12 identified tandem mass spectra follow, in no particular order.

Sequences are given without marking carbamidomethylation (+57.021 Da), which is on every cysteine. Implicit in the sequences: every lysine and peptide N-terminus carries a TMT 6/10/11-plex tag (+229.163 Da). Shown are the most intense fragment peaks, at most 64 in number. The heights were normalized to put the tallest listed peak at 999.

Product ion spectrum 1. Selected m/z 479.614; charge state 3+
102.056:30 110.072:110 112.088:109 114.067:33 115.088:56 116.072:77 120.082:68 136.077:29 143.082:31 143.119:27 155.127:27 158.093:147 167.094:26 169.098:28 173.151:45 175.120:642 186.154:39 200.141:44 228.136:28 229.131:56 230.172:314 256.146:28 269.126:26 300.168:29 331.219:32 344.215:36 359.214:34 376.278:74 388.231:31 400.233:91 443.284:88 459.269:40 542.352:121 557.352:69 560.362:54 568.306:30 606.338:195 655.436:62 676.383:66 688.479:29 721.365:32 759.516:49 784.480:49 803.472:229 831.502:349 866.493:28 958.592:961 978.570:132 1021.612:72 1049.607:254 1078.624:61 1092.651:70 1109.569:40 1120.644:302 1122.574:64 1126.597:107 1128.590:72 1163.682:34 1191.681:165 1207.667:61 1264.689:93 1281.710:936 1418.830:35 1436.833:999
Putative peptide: EKDFAAAAR (very strong)
Source protein: Orotidine 5'-phosphate decarboxylase (pyrF, Q0K6Y9); Protein positions: 248-256; Observed mass: 1435.820 Da
Peak annotations: 102.056 immonium E, 112.088 immonium R-NH3, 120.082 immonium F, 158.093 y1-NH3, 175.120 y1, 229.131 y2-NH3, 230.172 whole tag, 300.168 y3-NH3, 331.219 a1, 359.214 b1, 388.231 y4, 459.269 y5, 606.338 y6, 688.479 a2, 721.365 y7, 831.502 b3, 978.570 b4, 1021.612 a5, 1049.607 b5, 1078.624 y8, 1092.651 a6, 1120.644 b6, 1163.682 a7, 1191.681 b7, 1436.833 precursor

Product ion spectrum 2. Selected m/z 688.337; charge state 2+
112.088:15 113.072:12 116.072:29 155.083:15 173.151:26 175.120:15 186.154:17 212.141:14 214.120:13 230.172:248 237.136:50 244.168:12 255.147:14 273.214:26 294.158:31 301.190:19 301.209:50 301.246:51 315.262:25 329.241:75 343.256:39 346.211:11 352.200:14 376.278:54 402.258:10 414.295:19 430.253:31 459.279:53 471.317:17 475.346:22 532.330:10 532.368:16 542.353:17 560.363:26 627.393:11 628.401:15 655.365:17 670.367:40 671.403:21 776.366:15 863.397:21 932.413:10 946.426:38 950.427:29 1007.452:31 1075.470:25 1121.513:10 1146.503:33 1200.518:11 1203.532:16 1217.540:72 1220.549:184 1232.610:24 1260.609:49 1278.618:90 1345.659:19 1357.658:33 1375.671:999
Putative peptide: AEGSDSSSGPRP (very strong)
Source protein: Hypothetical periplasmic protein (H16_A3239, Q0K6Q7); Protein positions: 89-100; Observed mass: 1374.659 Da
Peak annotations: 112.088 immonium R-NH3, 116.072 y1, 230.172 whole tag, 255.147 y2-NH3, 273.214 a1, 301.209 b1, 352.200 y3-NH3, 402.258 a2, 430.253 b2, 459.279 a3, 776.366 b6, 863.397 b7, 932.413 b8-H2O, 946.426 y10, 950.427 b8, 1007.452 b9, 1075.470 y11, 1232.610 a11, 1260.609 b11, 1375.671 precursor

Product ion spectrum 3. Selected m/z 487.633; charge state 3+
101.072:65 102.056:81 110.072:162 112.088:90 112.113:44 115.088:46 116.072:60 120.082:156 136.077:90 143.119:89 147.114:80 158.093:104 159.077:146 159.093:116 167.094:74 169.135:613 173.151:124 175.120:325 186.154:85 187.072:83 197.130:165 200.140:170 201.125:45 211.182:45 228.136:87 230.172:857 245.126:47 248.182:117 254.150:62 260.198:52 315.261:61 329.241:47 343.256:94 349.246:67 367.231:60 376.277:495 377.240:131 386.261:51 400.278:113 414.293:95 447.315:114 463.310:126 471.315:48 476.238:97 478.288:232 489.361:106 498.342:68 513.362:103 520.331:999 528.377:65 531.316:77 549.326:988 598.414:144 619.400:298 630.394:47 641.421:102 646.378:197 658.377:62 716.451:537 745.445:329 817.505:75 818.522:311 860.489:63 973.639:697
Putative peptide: FTAPVPVGSK (very strong)
Source protein: Acyl dehydratase (H16_A1070, Q0KCR0); Protein positions: 96-105; Observed mass: 1459.877 Da
Peak annotations: 120.082 immonium F, 169.135 int PV-CO, 197.130 int PV, 230.172 whole tag, 254.150 int PVG, 349.246 a1, 376.277 y1, 377.240 b1, 463.310 y2, 478.288 b2, 520.331 y3, 531.316 b3-H2O, 549.326 b3, 619.400 y4, 646.378 b4, 716.451 y5, 745.445 b5

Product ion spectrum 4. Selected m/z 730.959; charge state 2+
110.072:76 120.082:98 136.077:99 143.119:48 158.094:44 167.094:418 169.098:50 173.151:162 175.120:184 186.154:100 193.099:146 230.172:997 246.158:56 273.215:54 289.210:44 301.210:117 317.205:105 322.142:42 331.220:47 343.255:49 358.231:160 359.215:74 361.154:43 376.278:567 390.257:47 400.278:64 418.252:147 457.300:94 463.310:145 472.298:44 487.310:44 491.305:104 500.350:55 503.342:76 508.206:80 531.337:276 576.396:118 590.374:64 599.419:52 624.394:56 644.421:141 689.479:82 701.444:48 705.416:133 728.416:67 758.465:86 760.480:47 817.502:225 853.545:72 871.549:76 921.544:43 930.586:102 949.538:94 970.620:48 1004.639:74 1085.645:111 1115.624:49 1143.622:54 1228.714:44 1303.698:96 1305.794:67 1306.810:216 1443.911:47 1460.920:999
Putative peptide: STLIGGLVDK (very strong)
Source protein: Phenylalanine--tRNA ligase beta subunit (pheT, Q0KBY8); Protein positions: 555-564; Observed mass: 1459.903 Da
Peak annotations: 230.172 whole tag, 289.210 a1, 317.205 b1, 376.278 y1, 390.257 a2, 418.252 b2, 491.305 y2, 503.342 a3, 531.337 b3, 590.374 y3, 644.421 b4, 701.444 b5, 758.465 b6, 760.480 y5, 817.502 y6, 853.545 b7-H2O, 871.549 b7, 930.586 y7, 970.620 b8, 1085.645 b9, 1460.920 precursor

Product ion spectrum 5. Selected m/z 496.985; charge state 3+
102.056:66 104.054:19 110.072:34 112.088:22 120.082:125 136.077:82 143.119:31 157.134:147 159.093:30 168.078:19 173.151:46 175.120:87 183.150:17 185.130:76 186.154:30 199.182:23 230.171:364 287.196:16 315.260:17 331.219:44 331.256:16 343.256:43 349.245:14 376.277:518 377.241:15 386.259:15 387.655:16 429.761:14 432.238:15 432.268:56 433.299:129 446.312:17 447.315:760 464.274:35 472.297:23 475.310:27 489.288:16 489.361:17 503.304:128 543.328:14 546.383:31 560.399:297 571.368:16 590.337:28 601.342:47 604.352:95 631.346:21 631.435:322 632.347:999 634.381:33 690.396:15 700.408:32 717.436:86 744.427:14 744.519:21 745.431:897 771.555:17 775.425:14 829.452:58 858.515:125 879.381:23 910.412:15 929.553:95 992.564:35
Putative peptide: TTAELIALAK (very strong)
Source protein: Probable extra-cytoplasmic solute receptor (H16_B1973, Q0JZR9); Protein positions: 139-148; Observed mass: 1487.933 Da
Peak annotations: 102.056 immonium E, 157.134 int IA-CO, 185.130 int IA, 230.171 whole tag, 331.219 b1, 376.277 y1, 432.268 b2, 447.315 y2, 475.310 a3, 503.304 b3, 560.399 y3, 604.352 a4, 631.435 y4, 632.347 b4, 717.436 a5, 744.519 y5, 745.431 b5, 858.515 b6, 929.553 b7

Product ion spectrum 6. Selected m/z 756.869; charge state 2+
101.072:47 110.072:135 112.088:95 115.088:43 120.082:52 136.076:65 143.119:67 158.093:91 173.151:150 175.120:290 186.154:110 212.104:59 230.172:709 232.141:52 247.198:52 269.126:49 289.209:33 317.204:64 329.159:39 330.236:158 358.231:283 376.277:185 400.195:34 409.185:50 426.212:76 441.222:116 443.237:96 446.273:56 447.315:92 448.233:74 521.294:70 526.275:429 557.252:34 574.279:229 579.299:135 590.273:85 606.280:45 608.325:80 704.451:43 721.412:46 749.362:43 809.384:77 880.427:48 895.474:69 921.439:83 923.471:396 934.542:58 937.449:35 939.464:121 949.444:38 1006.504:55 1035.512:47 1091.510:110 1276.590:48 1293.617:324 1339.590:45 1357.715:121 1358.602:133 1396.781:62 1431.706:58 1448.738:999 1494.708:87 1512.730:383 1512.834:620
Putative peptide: QYSLSDM[Oxidation]PNGR (very strong)
Source protein: Flavohemoprotein (hmp, P39662); Protein positions: 207-217; Observed mass: 1511.723 Da
Peak annotations: 101.072 immonium Q, 112.088 immonium R-NH3, 136.076 immonium Y, 158.093 y1-NH3, 175.120 y1, 230.172 whole tag, 232.141 y2, 269.126 int PNG, 329.159 y3-NH3, 330.236 a1, 358.231 b1, 426.212 y4-NH3, 443.237 y4, 521.294 b2, 526.275 y5-CH4SO, 590.273 y5, 608.325 b3, 721.412 b4, 895.474 a6, 923.471 b6, 1006.504 b7-CH4SO, 1091.510 y10-CH4SO, 1512.730 precursor

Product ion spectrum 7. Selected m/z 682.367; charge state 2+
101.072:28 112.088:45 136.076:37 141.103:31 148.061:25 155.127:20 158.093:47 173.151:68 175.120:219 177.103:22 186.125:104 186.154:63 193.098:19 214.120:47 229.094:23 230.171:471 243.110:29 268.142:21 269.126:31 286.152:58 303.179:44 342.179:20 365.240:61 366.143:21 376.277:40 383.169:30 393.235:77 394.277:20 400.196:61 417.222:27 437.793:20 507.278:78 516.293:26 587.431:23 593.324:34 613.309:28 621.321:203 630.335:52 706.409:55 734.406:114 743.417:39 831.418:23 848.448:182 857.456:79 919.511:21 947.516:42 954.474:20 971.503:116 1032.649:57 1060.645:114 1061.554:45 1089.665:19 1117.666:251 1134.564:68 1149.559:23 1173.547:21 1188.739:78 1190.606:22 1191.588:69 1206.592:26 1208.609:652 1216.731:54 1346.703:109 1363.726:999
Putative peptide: YNNINVNQR (very strong)
Source protein: DUF3300 domain-containing protein (H16_B2076, Q0JZG6); Protein positions: 243-251; Observed mass: 1362.719 Da
Peak annotations: 101.072 immonium Q, 112.088 immonium R-NH3, 136.076 immonium Y, 158.093 y1-NH3, 175.120 y1, 230.171 whole tag, 286.152 y2-NH3, 303.179 y2, 342.179 int NNI, 365.240 a1, 393.235 b1, 400.196 y3-NH3, 417.222 y3, 507.278 b2, 516.293 y4, 593.324 a3, 613.309 y5-NH3, 621.321 b3, 630.335 y5, 706.409 a4, 734.406 b4, 743.417 y6, 831.418 b5-NH3, 848.448 b5, 857.456 y7, 947.516 b6, 954.474 y8-NH3, 971.503 y8, 1061.554 b7, 1363.726 precursor

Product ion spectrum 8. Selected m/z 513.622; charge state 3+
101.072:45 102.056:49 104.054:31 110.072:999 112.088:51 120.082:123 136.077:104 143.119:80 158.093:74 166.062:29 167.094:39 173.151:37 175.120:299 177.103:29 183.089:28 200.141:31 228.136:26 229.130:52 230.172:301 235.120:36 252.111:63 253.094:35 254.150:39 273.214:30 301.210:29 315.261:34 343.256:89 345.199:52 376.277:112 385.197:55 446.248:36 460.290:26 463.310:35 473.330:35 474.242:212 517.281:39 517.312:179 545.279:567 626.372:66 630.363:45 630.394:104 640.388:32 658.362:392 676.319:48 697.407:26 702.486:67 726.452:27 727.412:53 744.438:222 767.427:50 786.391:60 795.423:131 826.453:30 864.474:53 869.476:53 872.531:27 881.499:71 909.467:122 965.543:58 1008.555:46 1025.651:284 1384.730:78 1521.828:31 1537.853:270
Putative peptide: DEAIHNLGTIAR (very strong)
Source protein: Chaperone protein HtpG (htpG, Q0K8D7); Protein positions: 89-100; Observed mass: 1537.844 Da
Peak annotations: 102.056 immonium E, 110.072 immonium H, 112.088 immonium R-NH3, 158.093 y1-NH3, 175.120 y1, 200.141 int NL-CO, 228.136 int NL, 229.130 y2-NH3, 230.172 whole tag, 252.111 int HN, 345.199 b1, 446.248 a2, 460.290 y4, 474.242 b2, 517.281 a3, 517.312 y5, 545.279 b3, 630.394 y6, 658.362 b4, 727.412 y7-NH3, 744.438 y7, 767.427 a5, 795.423 b5, 864.474 y8-NH3, 881.499 y8, 909.467 b6

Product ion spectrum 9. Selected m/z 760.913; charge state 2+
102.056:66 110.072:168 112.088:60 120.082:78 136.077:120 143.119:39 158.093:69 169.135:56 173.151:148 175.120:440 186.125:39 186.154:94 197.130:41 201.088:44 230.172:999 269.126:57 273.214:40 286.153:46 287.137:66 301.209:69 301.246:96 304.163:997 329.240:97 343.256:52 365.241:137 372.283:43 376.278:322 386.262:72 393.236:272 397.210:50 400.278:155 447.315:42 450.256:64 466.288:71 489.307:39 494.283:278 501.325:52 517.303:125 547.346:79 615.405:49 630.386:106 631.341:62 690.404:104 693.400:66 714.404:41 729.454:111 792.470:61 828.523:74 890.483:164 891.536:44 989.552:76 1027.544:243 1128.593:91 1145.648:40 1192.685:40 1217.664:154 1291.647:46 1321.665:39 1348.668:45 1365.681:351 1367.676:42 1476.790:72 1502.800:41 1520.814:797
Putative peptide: YTPVAEVLDER (very strong)
Source protein: Phosphogluconate dehydratase (edd2, Q0JY25); Protein positions: 277-287; Observed mass: 1519.811 Da
Peak annotations: 102.056 immonium E, 112.088 immonium R-NH3, 136.077 immonium Y, 158.093 y1-NH3, 175.120 y1, 230.172 whole tag, 286.153 y2-H2O, 287.137 y2-NH3, 304.163 y2, 365.241 a1, 393.236 b1, 397.210 int PVAE, 466.288 a2, 494.283 b2, 631.341 y5, 690.404 b4, 890.483 b6, 989.552 b7, 1027.544 y9, 1128.593 y10, 1217.664 b9, 1520.814 precursor

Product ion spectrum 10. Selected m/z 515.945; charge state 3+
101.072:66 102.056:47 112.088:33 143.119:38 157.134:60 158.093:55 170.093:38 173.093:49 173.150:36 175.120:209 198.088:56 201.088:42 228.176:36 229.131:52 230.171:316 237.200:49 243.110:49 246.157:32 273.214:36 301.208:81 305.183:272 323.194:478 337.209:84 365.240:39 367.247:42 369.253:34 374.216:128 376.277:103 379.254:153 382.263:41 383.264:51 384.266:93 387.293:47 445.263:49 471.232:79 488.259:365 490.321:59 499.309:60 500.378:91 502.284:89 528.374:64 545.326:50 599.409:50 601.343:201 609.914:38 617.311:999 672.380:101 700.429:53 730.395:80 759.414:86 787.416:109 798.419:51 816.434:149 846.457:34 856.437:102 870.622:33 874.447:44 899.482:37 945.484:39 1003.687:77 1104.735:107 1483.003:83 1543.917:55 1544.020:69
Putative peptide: AGSGDIGSAINGAAR (very strong)
Source protein: Aerobic-type carbon monoxide dehydrogenase homolog, large subunit (coxL2, Q0KDS2); Protein positions: 337-351; Observed mass: 1544.813 Da
Peak annotations: 112.088 immonium R-NH3, 158.093 y1-NH3, 175.120 y1, 229.131 y2-NH3, 230.171 whole tag, 243.110 int NGA, 246.157 y2, 273.214 a1, 301.208 b1, 374.216 y4, 445.263 b3, 471.232 y5-NH3, 488.259 y5, 502.284 b4, 601.343 y6, 617.311 b5, 672.380 y7, 730.395 b6, 759.414 y8, 787.416 b7, 798.419 y9-H2O, 816.434 y9, 846.457 a8, 856.437 b8-H2O, 874.447 b8, 945.484 b9

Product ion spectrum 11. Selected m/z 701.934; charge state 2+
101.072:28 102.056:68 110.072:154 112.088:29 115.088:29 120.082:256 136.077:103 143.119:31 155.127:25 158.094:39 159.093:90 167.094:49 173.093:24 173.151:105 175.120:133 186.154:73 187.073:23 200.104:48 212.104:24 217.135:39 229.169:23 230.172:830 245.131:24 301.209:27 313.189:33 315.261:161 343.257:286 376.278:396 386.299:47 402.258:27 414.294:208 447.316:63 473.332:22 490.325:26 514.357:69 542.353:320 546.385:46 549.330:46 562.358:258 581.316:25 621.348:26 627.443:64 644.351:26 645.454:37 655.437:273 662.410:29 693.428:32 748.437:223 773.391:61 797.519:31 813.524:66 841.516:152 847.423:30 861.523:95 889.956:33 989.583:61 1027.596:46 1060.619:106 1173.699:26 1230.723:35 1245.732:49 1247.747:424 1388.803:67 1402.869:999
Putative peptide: LAQLWWK (very strong)
Observed mass: 1401.853 Da
Peak annotations: 101.072 immonium Q, 159.093 immonium W, 230.172 whole tag, 313.189 int AQL, 315.261 a1, 343.257 b1, 376.278 y1, 386.299 a2, 414.294 b2, 514.357 a3, 542.353 b3, 562.358 y2, 627.443 a4, 655.437 b4, 693.428 precursor-NH3++, 748.437 y3, 813.524 a5, 841.516 b5, 861.523 y4, 989.583 y5, 1027.596 b6, 1060.619 y6, 1402.869 precursor

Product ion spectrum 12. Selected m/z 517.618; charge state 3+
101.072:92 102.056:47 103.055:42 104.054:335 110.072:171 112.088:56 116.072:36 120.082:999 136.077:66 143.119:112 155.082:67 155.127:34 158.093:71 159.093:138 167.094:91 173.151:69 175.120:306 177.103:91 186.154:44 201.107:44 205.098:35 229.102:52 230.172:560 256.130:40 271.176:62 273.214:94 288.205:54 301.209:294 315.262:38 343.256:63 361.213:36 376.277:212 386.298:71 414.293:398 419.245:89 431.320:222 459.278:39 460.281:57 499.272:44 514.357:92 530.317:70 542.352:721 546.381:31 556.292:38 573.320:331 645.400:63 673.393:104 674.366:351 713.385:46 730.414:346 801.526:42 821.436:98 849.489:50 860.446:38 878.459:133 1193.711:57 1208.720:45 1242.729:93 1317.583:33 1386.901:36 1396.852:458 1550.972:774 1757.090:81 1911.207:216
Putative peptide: ALQMGFTGPMLR (very strong)
Source protein: NADH-quinone oxidoreductase subunit D (nuoD, Q0KCS7); Protein positions: 235-246; Observed mass: 1549.832 Da
Peak annotations: 101.072 immonium Q, 104.054 immonium M, 112.088 immonium R-NH3, 120.082 immonium F, 155.082 int GP, 158.093 y1-NH3, 175.120 y1, 177.103 int GF-CO, 201.107 int PM-CO, 205.098 int GF, 229.102 int PM, 230.172 whole tag, 256.130 int TGP, 271.176 y2-NH3, 273.214 a1, 288.205 y2, 301.209 b1, 386.298 a2, 414.293 b2, 419.245 y3, 499.272 y4-NH3, 514.357 a3, 542.352 b3, 556.292 y5-NH3, 573.320 y5, 645.400 a4, 673.393 b4, 674.366 y6, 713.385 b5-NH3, 730.414 b5, 821.436 y7, 878.459 y8

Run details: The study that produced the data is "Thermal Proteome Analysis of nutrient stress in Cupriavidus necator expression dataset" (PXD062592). The sample derives from Cupriavidus necator H16. Digested with trypsin. Acquisition instrument: Q Exactive. Where isotope peaks gave a fragment's charge, it was converted to its singly charged m/z.